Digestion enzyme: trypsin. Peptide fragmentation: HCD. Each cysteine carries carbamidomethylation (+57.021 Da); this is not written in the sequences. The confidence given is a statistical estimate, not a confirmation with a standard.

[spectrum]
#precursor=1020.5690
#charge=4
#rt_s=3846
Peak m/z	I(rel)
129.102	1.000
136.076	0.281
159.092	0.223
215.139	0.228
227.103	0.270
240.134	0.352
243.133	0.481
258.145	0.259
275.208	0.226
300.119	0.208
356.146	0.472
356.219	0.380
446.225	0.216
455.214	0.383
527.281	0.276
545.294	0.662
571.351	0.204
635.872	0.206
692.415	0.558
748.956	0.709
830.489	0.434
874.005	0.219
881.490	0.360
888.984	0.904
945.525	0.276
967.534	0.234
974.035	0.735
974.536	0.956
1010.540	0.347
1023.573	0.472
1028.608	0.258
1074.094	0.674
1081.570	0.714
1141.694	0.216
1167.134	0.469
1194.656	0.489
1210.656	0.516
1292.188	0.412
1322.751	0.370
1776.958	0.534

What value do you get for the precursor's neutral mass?
4078.247 Da, found by subtracting 1.00728 from the m/z and multiplying the difference by 4.

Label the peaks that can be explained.
275.208 -> y2 | 881.490 -> y7 | 1010.540 -> y8 | 1081.570 -> y9 | 1194.656 -> y10 | 1322.751 -> y11 | 1776.958 -> y15 | 888.984 -> y15^2+ | 945.525 -> y16^2+ | 974.035 -> y17^2+ | 1023.573 -> y18^2+ | 1074.094 -> y19^2+ | 1167.134 -> y20^2+ | 1210.656 -> y21^2+ | 1292.188 -> y22^2+ | 446.225 -> b4 | 545.294 -> b5 | 1028.608 -> b9 | 1141.694 -> b10 | 571.351 -> b10^2+ | 635.872 -> b11^2+ | 692.415 -> b12^2+ | 748.956 -> b13^2+ | 830.489 -> b14^2+ | 874.005 -> b15^2+ | 129.102 -> y1-H2O | 300.119 -> b3-H2O | 527.281 -> b5-H2O | 215.139 -> int(LE-CO) | 227.103 -> int(PE) | 240.134 -> int(EK-H2O) | 243.133 -> int(LE) | 258.145 -> int(EK) | 356.146 -> int(PEE) | 356.219 -> int(ILE) | 455.214 -> int(PEEV) | 136.076 -> Y immonium | 159.092 -> W immonium | 974.536 -> y17^2+ isotope

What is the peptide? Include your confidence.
{"TSEKVKNKILELLYSWTVGLPEEVKIAEAYQMLKK": 0.99}

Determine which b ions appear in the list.
b4, b5, b9, b10, b11, b12, b13, b14 and b15.

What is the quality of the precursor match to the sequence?
The expected m/z is 1020.5680, making the error +1.0 ppm.

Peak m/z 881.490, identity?
The peak at m/z 881.490 is the ion y7, which here means the last 7 residues (AYQMLKK), charge 1+.